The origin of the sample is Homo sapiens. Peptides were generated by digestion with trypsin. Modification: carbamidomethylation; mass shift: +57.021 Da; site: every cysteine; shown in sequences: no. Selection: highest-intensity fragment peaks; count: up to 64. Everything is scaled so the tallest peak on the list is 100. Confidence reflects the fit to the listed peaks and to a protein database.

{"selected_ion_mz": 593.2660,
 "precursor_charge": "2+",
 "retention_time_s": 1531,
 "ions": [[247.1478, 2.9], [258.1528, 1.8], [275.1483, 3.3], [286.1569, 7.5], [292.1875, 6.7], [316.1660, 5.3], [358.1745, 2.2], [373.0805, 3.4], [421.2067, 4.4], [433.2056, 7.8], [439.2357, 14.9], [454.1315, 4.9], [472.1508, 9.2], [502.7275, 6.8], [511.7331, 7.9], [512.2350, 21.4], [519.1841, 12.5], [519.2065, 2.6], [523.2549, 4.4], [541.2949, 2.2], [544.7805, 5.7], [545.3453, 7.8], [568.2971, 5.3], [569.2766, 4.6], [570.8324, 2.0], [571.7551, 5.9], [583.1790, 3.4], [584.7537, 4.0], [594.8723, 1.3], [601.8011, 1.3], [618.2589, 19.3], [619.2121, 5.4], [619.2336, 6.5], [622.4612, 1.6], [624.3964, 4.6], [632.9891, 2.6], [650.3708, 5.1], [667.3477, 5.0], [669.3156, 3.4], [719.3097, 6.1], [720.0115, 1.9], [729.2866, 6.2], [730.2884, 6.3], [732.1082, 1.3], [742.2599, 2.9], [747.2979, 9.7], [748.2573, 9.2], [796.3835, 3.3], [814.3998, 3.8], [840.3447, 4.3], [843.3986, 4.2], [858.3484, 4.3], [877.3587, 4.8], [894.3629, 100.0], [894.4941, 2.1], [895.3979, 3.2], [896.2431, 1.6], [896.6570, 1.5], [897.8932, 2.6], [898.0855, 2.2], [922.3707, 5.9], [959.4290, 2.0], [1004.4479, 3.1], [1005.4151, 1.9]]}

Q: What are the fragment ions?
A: 894.3629 [y(6)]; 618.2589 [y(4)]; 439.2357 [b(3)]; 519.1841 [y(3)]; 747.2979 [y(5)]; 472.1508 [internal EVY(+79.97)]; 511.7331 [y(7)(2+)]; 502.7275 [y(7)-H2O(2+)]; 729.2866 [y(5)-H2O]; 667.3477 [b(5)]; 584.7537 [parent-NH3(2+)]; 373.0805 [internal Y(+79.97)E]; 1004.4479 [y(7)-H2O]

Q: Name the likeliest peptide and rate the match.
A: YKFEVY(+79.97)EK
Assignment confidence: 99%